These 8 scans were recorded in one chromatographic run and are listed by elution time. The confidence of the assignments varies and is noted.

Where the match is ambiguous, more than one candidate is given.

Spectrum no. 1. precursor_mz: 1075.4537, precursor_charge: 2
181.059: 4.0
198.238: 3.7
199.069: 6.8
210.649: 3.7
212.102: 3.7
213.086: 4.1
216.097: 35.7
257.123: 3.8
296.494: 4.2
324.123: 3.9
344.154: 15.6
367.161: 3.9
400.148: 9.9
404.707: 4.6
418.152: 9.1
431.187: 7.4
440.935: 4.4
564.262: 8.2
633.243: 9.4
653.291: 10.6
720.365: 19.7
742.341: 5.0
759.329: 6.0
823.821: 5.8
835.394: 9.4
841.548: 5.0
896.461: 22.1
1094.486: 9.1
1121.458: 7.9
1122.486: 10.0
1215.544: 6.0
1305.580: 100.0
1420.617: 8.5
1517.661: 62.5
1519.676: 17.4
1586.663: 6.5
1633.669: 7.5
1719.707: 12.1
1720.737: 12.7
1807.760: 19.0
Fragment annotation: 564.262 is y5, 720.365 is y6 +R, 835.394 is y7 +D, 1094.486 is y9 +C[+57.0215]V, 1305.580 is y11 +PN, 653.291 is y11^2, 1420.617 is y12 +D, 1517.661 is y13 +P, 759.329 is y13^2, 1719.707 is y15 +SD, 216.097 is b2 +SQ, 344.154 is b3 +Q, 431.187 is b4 +S, 633.243 is b6 +SD, 1586.663 is b14, 199.069 is b2-17, 212.102 is PN internal, 213.086 is DP internal, 257.123 is QQ internal, 418.152 is QSSD internal
Call: SQQSSDPDPNC[+57.0215]VDRPVEGY
Assignment confidence: 0.99

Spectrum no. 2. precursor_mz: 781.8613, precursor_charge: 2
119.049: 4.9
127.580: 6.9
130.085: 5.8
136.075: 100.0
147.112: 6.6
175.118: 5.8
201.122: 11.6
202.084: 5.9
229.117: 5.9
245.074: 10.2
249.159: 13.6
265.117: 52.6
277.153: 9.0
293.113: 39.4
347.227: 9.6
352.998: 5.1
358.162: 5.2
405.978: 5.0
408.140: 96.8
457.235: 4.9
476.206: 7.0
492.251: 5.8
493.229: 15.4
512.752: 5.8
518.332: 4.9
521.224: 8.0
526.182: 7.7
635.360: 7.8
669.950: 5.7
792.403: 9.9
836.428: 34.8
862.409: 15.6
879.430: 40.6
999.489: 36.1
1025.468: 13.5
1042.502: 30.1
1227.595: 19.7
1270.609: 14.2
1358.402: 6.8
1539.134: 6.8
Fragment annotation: 147.112 is y1 +K, 347.227 is y3 +SL, 518.332 is y4 +K[+43.0058], 792.403 is y6 +NC[+57.0215], 879.430 is y7 +S, 1042.502 is y8 +Y, 1270.609 is y10 +DL, 293.113 is b2 +YE, 408.140 is b3 +D, 521.224 is b4 +L, 130.085 is y1-17, 862.409 is y7-17, 1025.468 is y8-17, 512.752 is y8-18^2, 265.117 is a2, 493.229 is a4, 201.122 is SL internal, 202.084 is SN internal, 229.117 is DL internal, 249.159 is LY-28 internal, 277.153 is LY internal, 358.162 is EDL internal, 136.075 is Y immonium
Call: YEDLYSNC[+57.0215]K[+43.0058]SLK
Assignment confidence: 0.90

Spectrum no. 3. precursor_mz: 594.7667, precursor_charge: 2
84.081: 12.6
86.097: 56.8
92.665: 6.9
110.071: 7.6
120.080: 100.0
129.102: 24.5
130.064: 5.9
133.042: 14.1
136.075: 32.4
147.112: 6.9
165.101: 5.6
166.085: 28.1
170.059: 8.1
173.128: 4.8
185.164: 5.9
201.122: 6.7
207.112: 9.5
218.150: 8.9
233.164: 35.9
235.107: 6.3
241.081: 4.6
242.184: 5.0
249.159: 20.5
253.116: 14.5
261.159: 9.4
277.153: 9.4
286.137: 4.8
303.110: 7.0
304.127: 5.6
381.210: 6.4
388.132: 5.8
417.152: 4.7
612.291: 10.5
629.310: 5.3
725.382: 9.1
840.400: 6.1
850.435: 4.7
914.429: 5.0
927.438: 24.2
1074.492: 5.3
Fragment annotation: 166.085 is y1 +F, 253.116 is y2 +S, 242.184 is b2 +LK, 629.310 is b5 +EEE, 235.107 is y2-18, 612.291 is b5-17, 84.081 is K-17 immonium, 86.097 is L/I immonium, 120.080 is F immonium, 133.042 is C(cam) immonium
Call: LKEEEFC[+57.0215]SF
Assignment confidence: 0.98

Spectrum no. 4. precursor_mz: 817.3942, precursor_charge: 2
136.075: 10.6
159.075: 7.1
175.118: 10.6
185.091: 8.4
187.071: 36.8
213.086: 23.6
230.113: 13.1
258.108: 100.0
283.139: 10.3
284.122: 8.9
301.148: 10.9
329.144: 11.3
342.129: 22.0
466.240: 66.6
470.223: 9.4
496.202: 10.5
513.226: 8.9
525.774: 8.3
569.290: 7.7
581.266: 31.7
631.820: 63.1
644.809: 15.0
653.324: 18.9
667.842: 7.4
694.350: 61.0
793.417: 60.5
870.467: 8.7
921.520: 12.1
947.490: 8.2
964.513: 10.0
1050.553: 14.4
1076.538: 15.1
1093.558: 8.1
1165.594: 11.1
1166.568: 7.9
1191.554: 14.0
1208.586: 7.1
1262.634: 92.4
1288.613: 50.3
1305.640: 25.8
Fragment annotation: 175.118 is y1 +R, 466.240 is y4 +SGF, 581.266 is y5 +D, 694.350 is y6 +L, 793.417 is y7 +V, 964.513 is y8 +K[+43.0058], 1093.558 is y9 +E, 1208.586 is y10 +D, 1305.640 is y11 +P, 653.324 is y11^2, 187.071 is b2 +AD, 258.108 is b3 +A, 329.144 is b4 +A, 947.490 is y8-17, 1076.538 is y9-17, 1191.554 is y10-17, 1288.613 is y11-17, 644.809 is y11-17^2, 159.075 is a2, 230.113 is a3, 301.148 is a4, 185.091 is PD-28 internal, 213.086 is PD internal, 284.122 is APD internal, 342.129 is PDE internal, 513.226 is PDEK[+43.0058] internal
Call: ADAAPDEK[+43.0058]VLDSGFR
Assignment confidence: 0.90

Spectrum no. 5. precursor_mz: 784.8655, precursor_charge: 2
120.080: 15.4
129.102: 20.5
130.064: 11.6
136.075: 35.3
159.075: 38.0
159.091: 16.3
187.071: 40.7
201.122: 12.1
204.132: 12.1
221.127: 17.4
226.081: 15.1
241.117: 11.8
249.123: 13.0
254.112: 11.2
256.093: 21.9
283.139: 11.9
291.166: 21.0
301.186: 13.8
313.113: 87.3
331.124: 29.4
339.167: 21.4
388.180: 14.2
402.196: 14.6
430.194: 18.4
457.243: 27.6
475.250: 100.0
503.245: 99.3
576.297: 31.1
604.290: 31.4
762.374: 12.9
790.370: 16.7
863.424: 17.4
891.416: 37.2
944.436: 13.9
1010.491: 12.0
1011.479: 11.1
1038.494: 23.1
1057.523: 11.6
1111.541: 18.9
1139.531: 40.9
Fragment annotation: 204.132 is y2 +GK, 291.166 is y3 +S, 475.250 is y5 +PS, 576.297 is y6 +T, 762.374 is y7 +W, 891.416 is y8 +T[+27.9949], 1038.494 is y9 +F, 1139.531 is y10 +T, 187.071 is b2 +DA, 331.124 is b4 +SG, 430.194 is b5 +V, 129.102 is y1-18, 457.243 is y5-18, 256.093 is b3-18, 313.113 is b4-18, 159.075 is a2, 402.196 is a5, 201.122 is VT internal, 221.127 is TF-28 internal, 249.123 is TF internal, 120.080 is F immonium, 159.091 is W immonium
Call: DASGVTFT[+27.9949]WTPSSGK
Assignment confidence: 0.25
Lower-ranked matches: DASGVTFTWT[+27.9949]PSSGK, probability 0.25; DASGVT[+27.9949]FTWTPSSGK, probability 0.20; DASGVTFTWTPS[+27.9949]SGK, probability 0.15

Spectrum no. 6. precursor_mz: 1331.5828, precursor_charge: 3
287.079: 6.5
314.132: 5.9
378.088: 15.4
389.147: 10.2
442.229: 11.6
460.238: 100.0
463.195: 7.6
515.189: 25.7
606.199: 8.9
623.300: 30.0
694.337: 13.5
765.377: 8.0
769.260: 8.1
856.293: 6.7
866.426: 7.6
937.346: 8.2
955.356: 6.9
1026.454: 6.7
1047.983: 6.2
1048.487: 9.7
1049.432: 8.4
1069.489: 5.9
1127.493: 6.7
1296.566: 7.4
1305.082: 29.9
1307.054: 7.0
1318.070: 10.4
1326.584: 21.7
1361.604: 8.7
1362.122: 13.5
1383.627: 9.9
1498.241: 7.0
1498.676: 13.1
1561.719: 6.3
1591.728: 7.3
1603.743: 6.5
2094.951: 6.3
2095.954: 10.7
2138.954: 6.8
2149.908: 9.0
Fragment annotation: no ion series assigned
Call: no confident match

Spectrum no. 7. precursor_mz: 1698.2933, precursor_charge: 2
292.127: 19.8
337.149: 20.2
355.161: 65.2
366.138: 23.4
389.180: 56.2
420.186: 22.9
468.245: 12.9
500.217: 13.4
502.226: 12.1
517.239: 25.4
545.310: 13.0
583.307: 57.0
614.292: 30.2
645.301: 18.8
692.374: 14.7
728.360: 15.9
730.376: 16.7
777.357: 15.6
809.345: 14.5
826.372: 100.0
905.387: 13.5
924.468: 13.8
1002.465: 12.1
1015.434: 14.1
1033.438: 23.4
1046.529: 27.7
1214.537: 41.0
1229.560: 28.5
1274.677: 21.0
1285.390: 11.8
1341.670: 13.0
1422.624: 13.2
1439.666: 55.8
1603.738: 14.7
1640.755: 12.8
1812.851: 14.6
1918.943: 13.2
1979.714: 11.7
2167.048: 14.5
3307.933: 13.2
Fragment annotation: 826.372 is y6, 1214.537 is y9 +PYQ, 1439.666 is y11 +PQ, 1812.851 is y14 +PLY, 2167.048 is y17 +PEQ, 905.387 is b8, 1033.438 is b9 +Q, 1229.560 is b11 +PV, 292.127 is y2-18, 420.186 is y3-18, 809.345 is y6-17, 1422.624 is y11-17, 1015.434 is b9-18, 337.149 is PEQ-18 internal, 355.161 is PEQ internal, 389.180 is PYQ internal, 468.245 is EQPL internal, 517.239 is QPYQ internal, 614.292 is PQPYQ internal, 645.301 is PQYQQ internal, 728.360 is PEQPLY internal, 777.357 is PYQPQY internal
Call: FGYGYGPYQPVPEQPLYPQPYQPQYQQY
Assignment confidence: 0.90

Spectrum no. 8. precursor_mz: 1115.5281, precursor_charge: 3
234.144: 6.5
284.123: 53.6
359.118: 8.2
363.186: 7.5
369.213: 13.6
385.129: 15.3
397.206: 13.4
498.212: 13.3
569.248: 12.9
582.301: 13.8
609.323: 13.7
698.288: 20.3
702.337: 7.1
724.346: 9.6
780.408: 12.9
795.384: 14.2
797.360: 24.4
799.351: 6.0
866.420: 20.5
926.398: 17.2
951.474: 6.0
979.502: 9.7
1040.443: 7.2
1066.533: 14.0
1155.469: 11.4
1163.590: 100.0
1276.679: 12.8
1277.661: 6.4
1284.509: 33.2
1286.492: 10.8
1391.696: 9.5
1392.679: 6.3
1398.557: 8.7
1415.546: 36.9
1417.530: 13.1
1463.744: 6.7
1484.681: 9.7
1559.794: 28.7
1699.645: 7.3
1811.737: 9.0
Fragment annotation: 234.144 is y2 +SK, 363.186 is y3 +E, 609.323 is y5 +FV, 724.346 is y6 +D, 795.384 is y7 +A, 866.420 is y8 +A, 979.502 is y9 +L, 1066.533 is y10 +S, 1163.590 is y11 +P, 582.301 is y11^2, 1276.679 is y12 +L, 1391.696 is y13 +D, 1559.794 is y15 +PA, 780.408 is y15^2, 284.123 is PAD internal, 359.118 is END internal, 369.213 is PSLA internal, 385.129 is SHC[+57.0215] internal, 397.206 is PADL internal, 498.212 is SHC[+57.0215]I internal
Call: LEKSHC[+57.0215]IAEVENDEMPADLPSLAADFVESK
Assignment confidence: 0.90

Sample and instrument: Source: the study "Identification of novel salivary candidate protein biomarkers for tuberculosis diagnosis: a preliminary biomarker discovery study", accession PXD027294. The sample is from Homo sapiens. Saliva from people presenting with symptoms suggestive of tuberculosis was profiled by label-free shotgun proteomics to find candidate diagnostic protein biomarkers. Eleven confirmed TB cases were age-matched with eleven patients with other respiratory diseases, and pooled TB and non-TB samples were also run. The sample: material: saliva. enzyme=trypsin. Spectra from Q Exactive, fragmentation method HCD.